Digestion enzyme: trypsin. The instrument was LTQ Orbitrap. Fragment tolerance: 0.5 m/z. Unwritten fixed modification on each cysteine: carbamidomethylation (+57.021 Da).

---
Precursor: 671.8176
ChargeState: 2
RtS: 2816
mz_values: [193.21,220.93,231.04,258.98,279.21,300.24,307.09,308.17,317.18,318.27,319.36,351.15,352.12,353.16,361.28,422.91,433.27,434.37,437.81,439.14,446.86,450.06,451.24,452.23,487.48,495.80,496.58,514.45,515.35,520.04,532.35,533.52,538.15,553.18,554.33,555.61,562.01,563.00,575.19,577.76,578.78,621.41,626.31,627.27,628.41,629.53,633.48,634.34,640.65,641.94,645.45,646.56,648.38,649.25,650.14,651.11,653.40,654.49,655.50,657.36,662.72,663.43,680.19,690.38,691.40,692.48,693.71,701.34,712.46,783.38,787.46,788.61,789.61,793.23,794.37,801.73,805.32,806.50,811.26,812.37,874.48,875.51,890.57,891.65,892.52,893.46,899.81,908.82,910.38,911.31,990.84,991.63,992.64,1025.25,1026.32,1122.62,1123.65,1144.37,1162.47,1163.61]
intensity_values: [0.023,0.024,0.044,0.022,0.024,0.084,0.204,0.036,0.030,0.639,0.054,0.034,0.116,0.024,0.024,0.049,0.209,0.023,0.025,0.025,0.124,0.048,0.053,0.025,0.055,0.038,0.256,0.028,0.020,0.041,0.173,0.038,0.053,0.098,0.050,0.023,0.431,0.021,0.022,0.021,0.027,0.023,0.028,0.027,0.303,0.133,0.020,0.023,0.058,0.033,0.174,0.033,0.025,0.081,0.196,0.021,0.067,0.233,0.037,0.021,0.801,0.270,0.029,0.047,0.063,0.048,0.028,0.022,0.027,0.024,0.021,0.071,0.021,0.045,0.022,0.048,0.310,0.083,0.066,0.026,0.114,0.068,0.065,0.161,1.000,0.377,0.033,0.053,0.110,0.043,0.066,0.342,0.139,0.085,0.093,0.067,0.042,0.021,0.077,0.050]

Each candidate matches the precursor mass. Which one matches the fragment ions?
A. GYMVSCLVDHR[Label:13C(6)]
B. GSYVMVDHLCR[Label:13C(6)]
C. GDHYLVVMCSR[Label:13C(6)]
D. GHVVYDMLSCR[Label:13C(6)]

Answer: A

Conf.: 0.99
Peak identities:
892.52	y7
662.72	prec-H2O++
318.27	y2
562.01	y9++
893.46	y7 isotope
991.63	y8
805.32	y6
628.41	y5-NH3
496.58	y8++
433.27	y3 or b4-H2O
645.45	y5
532.35	y4
992.64	y8 isotope
629.53	y5-NH3 isotope
446.86	y7++
352.12	b3
874.48	y7-H2O
910.38	b8
300.24	y2-H2O
806.50	y6 isotope
1162.47	b10
1122.62	y9
451.24	b4
1163.61	b10 isotope
911.31	b8 isotope
1123.65	y9 isotope
533.52	y4 isotope
646.56	y5 isotope
353.16	b3 isotope
783.38	a7
193.21	a2
787.46	y6-H2O